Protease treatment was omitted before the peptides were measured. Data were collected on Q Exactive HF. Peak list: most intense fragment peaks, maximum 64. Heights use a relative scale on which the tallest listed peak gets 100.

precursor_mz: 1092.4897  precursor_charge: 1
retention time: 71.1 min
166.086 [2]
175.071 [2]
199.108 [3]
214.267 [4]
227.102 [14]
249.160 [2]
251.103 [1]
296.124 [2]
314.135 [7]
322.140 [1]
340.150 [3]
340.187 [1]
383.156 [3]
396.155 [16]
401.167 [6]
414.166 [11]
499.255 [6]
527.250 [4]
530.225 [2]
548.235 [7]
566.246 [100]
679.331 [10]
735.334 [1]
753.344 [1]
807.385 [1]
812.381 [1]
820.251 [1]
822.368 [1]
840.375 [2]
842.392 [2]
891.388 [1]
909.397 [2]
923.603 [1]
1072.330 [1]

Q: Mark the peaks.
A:
166.086 → y1
175.071 → internal SS
199.108 → internal PE-28
227.102 → internal PE
251.103 → b2
296.124 → internal PES-18
314.135 → internal PES
322.140 → y3-18
340.150 → y3
340.187 → internal LPE
401.167 → internal PESS
414.166 → b3
499.255 → a4
527.250 → b4
548.235 → y5-18
566.246 → y5
679.331 → y6
735.334 → b6-18
753.344 → b6
812.381 → a7
822.368 → b7-18
840.375 → b7
842.392 → y7
909.397 → b8-18

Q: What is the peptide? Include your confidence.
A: YSYLPESSF
Probability correct: 0.99

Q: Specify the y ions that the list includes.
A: y1, y3, y5, y6 and y7.

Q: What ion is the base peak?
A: The peak at m/z 566.246 is the ion y5, which here means the last 5 residues (PESSF), charge 1+.

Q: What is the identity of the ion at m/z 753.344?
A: m/z 753.344 is labelled b6, which refers to the first 6 residues (YSYLPE), charge 1+.

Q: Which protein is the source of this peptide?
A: Focadhesin (FOCAD, Q5VW36, Homo sapiens), residues 1355 to 1363.